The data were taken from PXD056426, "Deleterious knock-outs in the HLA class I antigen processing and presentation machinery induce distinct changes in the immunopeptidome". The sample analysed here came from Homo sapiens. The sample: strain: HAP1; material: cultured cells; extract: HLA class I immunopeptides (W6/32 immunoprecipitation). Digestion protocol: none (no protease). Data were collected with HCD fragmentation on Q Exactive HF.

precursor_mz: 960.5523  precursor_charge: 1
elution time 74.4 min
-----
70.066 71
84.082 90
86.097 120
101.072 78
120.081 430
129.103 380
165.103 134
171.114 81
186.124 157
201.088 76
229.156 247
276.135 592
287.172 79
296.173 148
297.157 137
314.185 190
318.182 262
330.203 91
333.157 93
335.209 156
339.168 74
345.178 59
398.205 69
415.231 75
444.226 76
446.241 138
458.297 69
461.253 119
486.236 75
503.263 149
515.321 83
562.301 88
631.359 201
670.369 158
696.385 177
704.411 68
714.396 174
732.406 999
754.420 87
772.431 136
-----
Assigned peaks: 229.156 = y2 +PL | 330.203 = y3 +T | 458.297 = y4 +K | 515.321 = y5 +G | 171.114 = b2 +GL | 318.182 = b3 +F | 446.241 = b4 +Q | 503.263 = b5 +G | 631.359 = b6 +K | 732.406 = b7 +T | 772.431 = y7-H2O | 486.236 = b5-NH3 | 714.396 = b7-H2O | 704.411 = a7 | 186.124 = int(GK) | 276.135 = int(FQ) | 287.172 = int(GKT) | 314.185 = int(QGK) | 333.157 = int(FQG) | 415.231 = int(QGKT) | 461.253 = int(FQGK) | 70.066 = Imm-P | 84.082 = Imm-K-NH3 | 86.097 = Imm-L/I | 101.072 = Imm-Q | 120.081 = Imm-F
ID: GLFQGKTPL
Conf.: good
Calculated mass: 959.5440 Da
Intensity explained: 73%
Bonds covered: 6 of 8
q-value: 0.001
Organism: Homo sapiens
Measured neutral mass: 959.545 Da
Stretches of unproven order: G1-L2, P8-L9